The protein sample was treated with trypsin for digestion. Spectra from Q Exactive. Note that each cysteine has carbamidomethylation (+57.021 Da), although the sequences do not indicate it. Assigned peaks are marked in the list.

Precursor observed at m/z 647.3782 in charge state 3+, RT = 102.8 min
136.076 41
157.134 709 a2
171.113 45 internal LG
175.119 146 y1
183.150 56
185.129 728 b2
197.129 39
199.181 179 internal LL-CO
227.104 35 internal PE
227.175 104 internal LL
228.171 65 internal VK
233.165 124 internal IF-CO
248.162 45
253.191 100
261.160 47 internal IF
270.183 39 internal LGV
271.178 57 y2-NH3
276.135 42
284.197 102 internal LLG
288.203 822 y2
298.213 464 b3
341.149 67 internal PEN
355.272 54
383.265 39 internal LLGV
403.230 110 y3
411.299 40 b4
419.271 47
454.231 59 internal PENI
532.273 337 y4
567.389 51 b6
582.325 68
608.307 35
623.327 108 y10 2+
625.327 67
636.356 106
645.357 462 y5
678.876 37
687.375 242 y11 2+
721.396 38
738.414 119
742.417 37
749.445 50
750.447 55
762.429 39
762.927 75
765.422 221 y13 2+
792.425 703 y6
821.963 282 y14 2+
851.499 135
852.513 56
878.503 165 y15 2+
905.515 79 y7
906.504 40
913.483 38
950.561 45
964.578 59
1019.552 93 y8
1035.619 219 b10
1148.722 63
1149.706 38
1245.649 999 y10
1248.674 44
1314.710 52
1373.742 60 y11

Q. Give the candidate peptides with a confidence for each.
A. ALLLGVKPENIFIEDLR, secure

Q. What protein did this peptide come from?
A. Argininosuccinate synthase (argG, A0A9W6GXA2, Methylocystis echinoides), residues 56 to 72; number of other genes with the same peptide: 1.